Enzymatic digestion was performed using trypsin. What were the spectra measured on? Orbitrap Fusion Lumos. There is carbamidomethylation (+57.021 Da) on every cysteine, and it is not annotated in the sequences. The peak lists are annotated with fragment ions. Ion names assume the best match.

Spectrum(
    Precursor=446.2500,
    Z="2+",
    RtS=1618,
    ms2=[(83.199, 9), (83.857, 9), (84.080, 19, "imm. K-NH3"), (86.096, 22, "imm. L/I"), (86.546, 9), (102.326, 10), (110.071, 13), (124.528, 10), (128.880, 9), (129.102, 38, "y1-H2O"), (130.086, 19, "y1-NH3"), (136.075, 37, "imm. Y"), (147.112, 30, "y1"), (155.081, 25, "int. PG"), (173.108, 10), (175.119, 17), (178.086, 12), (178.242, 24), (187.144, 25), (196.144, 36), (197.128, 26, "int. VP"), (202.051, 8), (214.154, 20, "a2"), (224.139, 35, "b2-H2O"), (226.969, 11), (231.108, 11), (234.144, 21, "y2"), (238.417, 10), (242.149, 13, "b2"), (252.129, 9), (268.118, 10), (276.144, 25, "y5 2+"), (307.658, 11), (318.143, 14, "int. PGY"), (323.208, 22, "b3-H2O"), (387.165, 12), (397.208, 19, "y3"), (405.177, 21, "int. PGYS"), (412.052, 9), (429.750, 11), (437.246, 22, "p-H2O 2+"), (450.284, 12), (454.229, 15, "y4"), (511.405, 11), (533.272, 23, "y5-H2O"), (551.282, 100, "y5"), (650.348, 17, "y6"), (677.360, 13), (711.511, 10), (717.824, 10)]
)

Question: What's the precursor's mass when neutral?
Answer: A neutral mass of 890.485 Da follows from (m/z − 1.00728) × 2.

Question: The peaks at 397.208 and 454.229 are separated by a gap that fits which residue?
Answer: The match is glycine (G): gap 57.021, residue mass 57.021.

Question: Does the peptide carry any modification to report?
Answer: No, there is none to report.

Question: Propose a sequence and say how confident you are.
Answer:
1. QLVPGYSK | 99%

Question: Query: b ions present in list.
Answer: b2.

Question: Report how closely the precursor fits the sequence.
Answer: The m/z calculates to 446.2504, so the error is -0.8 ppm.

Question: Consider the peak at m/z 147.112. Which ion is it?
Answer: The ion at m/z 147.112 is y1, corresponding to the last residue (K), charge 1+.

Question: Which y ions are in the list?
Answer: y1, y2, y3, y4, y5 and y6.